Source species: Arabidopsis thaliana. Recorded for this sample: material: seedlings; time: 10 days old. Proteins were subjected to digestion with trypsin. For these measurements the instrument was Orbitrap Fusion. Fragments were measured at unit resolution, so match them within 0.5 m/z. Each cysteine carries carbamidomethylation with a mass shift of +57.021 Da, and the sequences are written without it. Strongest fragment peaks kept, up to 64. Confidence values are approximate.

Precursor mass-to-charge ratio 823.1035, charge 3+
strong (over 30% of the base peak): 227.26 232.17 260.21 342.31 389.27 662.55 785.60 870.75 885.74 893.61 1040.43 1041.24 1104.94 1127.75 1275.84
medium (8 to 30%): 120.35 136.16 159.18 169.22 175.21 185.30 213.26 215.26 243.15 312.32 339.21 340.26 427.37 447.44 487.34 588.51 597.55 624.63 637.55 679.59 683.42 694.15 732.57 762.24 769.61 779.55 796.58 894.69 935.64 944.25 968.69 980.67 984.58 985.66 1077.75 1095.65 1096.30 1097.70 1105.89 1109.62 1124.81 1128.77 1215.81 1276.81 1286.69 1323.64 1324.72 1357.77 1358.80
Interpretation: CVEPLVSLLVTEFSPAQHSVVR 0.99
Precursor error: -2.2 ppm; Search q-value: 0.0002; Stretches of unproven order: C1-V2, P4-V6, S7-V10, T11-E12, A16-Q17, H18-V20
Annotated peaks:
y1 +R	175.21
y5	597.55
y7 +AQ	796.58
y8 +P	893.61
y9 +S	980.67
y10 +F	1127.75
y12 +TE	1357.77
y12++	679.59
y16++	885.74
y19++ +PLV	1040.43
y19+++	694.15
y20++ +E	1104.94
b2 +CV	260.21
b3 +E	389.27
b20++	1097.70
y10-H2O	1109.62
a2	232.17
y8++ or y12-H2O+++	447.44
y14++ or b7	785.60
y8 M+1	894.69
y10 M+1	1128.77
y12 M+1	1358.80